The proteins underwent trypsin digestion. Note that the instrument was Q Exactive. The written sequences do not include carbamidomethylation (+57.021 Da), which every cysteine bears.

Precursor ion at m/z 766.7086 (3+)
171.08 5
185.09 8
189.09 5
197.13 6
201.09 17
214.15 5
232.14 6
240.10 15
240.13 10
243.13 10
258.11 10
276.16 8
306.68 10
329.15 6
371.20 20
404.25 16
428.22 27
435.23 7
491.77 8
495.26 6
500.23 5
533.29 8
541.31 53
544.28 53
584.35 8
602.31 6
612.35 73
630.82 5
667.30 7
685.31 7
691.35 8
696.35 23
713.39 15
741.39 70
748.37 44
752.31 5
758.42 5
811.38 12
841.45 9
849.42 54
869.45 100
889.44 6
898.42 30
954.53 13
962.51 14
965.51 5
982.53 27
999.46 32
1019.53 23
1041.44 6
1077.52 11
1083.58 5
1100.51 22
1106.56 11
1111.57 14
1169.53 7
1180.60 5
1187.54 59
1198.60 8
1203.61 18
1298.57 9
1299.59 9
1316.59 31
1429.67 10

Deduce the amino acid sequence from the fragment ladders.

Given a precursor m/z of 766.7086 and a charge of 3+, the neutral mass equals 2297.104 Da.

Start at 19.018 (water plus a proton) and follow the y series from the C-terminus:
y2 276.16: +257.14 = tentatively E + K, or R + T, order unknown
y3 404.25: +128.09 = K
y4 533.29: +129.04 = E
y5 696.35: +163.06 = Y
y6 811.38: +115.03 = D
y7 898.42: +87.04 = S
y8 999.46: +101.04 = T
y9 1100.51: +101.05 = T
y10 1187.54: +87.03 = S
y11 1316.59: +129.05 = E
y12 1429.67: +113.08 = L/I
Step from the final y ion to the whole peptide (MH+): 868.44 = residues not identified by this step

b fragments, read from the N-terminus, starting with one proton (1.007):
b? 428.22: +427.21 = residues not identified by this step
b? 541.31: +113.09 = L/I
b? 612.35: +71.04 = A
b? 741.39: +129.04 = E
b? 869.45: +128.06 = Q
b? 982.53: +113.08 = L/I
b? 1111.57: +129.04 = E
b? 1198.60: +87.03 = S

From these steps alone: {427.21}LAEQLESTTSDYEK{257.14}. Each L may be isoleucine.

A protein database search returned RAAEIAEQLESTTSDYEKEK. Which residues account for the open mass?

RAAE weighs 427.218, for the gap of 427.21.
EK weighs 257.138, for the gap of 257.14.
Its calculated mass is 2297.102 Da, and the precursor gives 2297.104.

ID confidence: secure
Ions assigned: 171.08 -> int ST-H2O | 189.09 -> int ST | 201.09 -> int AE | 240.10 -> int EQ-H2O | 243.13 -> int EI | 258.11 -> int EQ | 276.16 -> y2 | 306.68 -> b6^2 | 329.15 -> int AEQ | 371.20 -> b7^2 | 404.25 -> y3 | 428.22 -> b4 | 435.23 -> b8^2 | 491.77 -> b9^2 | 500.23 -> y8^2 | 533.29 -> y4 | 541.31 -> b5 | 584.35 -> a6 | 612.35 -> b6 | 696.35 -> y5 | 713.39 -> a7 | 741.39 -> b7 | 811.38 -> y6 | 841.45 -> a8 | 869.45 -> b8 | 898.42 -> y7 | 954.53 -> a9 | 965.51 -> b9-NH3 | 982.53 -> b9 | 999.46 -> y8 | 1083.58 -> a10 | 1100.51 -> y9 | 1111.57 -> b10 | 1169.53 -> y10-H2O | 1180.60 -> b11-H2O | 1187.54 -> y10 | 1198.60 -> b11 | 1298.57 -> y11-H2O | 1299.59 -> y11-H2O M+1 | 1316.59 -> y11 | 1429.67 -> y12